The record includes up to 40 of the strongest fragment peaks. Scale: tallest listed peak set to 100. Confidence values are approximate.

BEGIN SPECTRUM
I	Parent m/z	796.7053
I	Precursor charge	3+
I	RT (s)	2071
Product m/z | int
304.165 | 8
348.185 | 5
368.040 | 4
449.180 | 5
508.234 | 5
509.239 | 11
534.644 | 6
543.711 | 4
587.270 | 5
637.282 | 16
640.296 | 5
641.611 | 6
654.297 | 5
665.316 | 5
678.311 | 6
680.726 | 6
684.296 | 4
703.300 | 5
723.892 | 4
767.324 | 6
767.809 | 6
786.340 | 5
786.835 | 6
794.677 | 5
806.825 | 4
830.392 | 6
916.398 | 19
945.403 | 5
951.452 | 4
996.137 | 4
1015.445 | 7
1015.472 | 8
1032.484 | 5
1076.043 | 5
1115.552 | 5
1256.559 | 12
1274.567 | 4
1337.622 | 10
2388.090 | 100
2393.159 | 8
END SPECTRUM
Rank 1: GREQPFDDVETVVVDNM[Oxidation]HER
Match confidence: good, 90%
Lower-ranked matches: -
Modified residues: oxidation on M17 | Molecular formula: C99H154N30O37S | Calculated mass: 2387.0812 Da | Explained intensity: 25% | Cleavages seen: 7 of 19 | Organism: Caulobacter vibrioides | Neutral mass: 2387.094 Da
Labelled peaks:
mz,ion
304.165,y2+
508.234,y8++
587.270,b10++
678.311,b12-H2O++
684.296,y5-H2O+
703.300,internal PFDDVE
830.392,b7+
916.398,y7+
945.403,b8+
1015.472,y8+
1256.559,b11-H2O+
1274.567,b11+

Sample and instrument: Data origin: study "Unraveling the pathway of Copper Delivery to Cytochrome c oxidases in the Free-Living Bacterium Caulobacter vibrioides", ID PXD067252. In terms of species, the sample is from Caulobacter vibrioides NA1000. Sample details: strain: NA1000; material: whole cells. Digestion of the proteins employed trypsin. Acquisition was done on timsTOF Pro.